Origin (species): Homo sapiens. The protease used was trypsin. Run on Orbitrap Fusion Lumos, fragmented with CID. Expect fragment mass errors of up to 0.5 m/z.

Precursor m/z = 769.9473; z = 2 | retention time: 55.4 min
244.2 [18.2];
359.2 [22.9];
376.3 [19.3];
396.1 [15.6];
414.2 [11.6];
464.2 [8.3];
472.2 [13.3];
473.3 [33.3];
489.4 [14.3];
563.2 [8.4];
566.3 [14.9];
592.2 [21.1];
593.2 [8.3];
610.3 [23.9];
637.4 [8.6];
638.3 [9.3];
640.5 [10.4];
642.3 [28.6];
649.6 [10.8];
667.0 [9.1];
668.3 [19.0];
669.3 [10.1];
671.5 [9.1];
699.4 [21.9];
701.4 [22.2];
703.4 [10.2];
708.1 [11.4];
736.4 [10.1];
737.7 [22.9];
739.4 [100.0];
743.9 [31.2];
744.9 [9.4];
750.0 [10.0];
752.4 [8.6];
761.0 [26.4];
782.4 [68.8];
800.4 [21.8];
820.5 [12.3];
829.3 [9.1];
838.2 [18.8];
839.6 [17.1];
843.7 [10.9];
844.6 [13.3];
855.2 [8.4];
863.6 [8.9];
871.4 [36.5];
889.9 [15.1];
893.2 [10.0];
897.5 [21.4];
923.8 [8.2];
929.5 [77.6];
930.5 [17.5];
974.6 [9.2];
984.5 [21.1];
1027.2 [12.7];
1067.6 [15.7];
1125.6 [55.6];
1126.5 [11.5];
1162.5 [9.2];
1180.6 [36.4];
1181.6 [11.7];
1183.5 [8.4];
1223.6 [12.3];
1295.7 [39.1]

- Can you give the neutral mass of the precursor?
  1537.880 Da, i.e. (m/z − 1.00728) × 2.

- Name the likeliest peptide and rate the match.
  LQTAPVPMPDLK[+229.1629] - 0.99

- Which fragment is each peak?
  376.3: y1; 489.4: y2; 701.4: y4; 929.5: y6; 1125.6: y8; 649.6: y10^2+; 414.2: b4; 610.3: b6; 359.2: y1-NH3; 396.1: b4-H2O; 592.2: b6-H2O; 820.5: b8-H2O; 761.0: parent-H2O^2+; 593.2: b6-H2O isotope; 930.5: y6 isotope; 1126.5: y8 isotope

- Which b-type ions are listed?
  b4 and b6.

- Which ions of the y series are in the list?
  y1, y2, y4, y6, y8 and y10.

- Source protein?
  Microtubule-associated protein tau (MAPT, P10636), residues 560 to 571.